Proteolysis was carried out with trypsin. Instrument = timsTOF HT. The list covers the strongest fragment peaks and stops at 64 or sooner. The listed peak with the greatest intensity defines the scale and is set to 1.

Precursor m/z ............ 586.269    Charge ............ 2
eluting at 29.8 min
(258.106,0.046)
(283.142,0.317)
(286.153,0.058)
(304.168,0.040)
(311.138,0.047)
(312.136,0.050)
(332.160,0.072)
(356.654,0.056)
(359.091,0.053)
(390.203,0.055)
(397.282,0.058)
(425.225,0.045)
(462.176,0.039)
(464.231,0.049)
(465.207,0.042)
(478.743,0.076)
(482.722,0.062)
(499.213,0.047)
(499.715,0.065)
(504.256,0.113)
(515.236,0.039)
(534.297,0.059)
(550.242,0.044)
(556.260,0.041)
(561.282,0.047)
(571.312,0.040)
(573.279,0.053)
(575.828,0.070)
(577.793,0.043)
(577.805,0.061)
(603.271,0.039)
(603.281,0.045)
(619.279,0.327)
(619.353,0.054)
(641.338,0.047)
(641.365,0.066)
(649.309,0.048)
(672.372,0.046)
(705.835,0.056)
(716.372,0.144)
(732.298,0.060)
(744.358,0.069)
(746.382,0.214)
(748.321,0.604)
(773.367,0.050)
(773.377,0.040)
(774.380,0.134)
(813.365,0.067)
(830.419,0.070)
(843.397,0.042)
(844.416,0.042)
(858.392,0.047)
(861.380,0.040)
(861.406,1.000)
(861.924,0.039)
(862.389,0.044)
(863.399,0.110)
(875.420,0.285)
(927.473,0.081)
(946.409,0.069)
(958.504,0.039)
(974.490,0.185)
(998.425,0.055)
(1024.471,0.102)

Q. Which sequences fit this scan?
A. FYLEDNQSR
Confidence in the match: 0.99

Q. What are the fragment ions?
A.
mz,ion
861.406,y7
748.321,y6
619.279,y5
283.142,a2
504.256,y4
1024.471,y8
390.203,y3
311.138,b2
843.397,y7-18

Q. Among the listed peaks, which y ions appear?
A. y3, y4, y5, y6, y7 and y8.

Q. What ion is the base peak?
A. The m/z 861.406 peak is y7, meaning the last 7 residues (LEDNQSR), charge 1+.

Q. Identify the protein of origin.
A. FHA domain-containing protein (NEF87_001400, A0ABY6HNN0), residues 184 to 192.